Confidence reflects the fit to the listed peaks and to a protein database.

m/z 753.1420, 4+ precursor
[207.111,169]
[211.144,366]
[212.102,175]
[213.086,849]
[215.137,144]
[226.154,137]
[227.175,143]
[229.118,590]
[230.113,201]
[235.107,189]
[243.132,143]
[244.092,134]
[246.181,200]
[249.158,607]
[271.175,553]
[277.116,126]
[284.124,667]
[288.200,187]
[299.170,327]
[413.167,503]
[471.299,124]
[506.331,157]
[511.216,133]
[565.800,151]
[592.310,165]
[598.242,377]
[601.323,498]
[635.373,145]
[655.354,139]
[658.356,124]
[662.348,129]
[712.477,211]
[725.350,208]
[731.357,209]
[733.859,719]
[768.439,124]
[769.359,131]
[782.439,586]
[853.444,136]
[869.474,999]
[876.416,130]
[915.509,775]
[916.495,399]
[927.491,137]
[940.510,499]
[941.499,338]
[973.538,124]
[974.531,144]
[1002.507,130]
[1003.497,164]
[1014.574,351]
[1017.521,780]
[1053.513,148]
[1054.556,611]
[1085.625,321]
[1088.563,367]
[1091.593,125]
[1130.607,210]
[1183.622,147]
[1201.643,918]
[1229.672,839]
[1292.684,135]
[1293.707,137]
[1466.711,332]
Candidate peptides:
1. LDDSTKPLFLAIASAPDAENASFEFLVK	0.90
Formula: C138H213N31O44
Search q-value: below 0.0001
Protein: Oxidoreductase FAD/NAD(P)-binding domain-containing protein (PTTT1_LOCUS20174, A0A8J9SUX6)
Taxon: Phaeodactylum tricornutum
Measured neutral mass: 3008.539 Da
Order not shown by the fragments: L1-D2, D3-F9, I12-A15, P16-E19, F25-L26, V27-K28
Matched peaks: 207.111 = int SF-CO, 211.144 = int PL, 212.102 = int ASA-H2O, 213.086 = int PD, 226.154 = int KP, 229.118 = b(2), 230.113 = int ASA, 235.107 = int SF, 244.092 = int EN, 246.181 = y(2), 277.116 = int FE, 284.124 = int APD, 413.167 = b(4)-H2O, 506.331 = y(4), 511.216 = int SFEF, 598.242 = int PDAENA, 601.323 = b(11)^2+, 635.373 = y(5), 725.350 = y(13)-NH3^2+, 733.859 = y(13)^2+, 782.439 = y(6), 869.474 = y(7), 940.510 = y(8), 1017.521 = b(9), 1054.556 = y(9), 1130.607 = b(10), 1201.643 = b(11), 1466.711 = y(13)

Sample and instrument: The sample is from Phaeodactylum tricornutum. Sample conditions: material: cells. Protease: trypsin. The instrument used was Q Exactive Plus.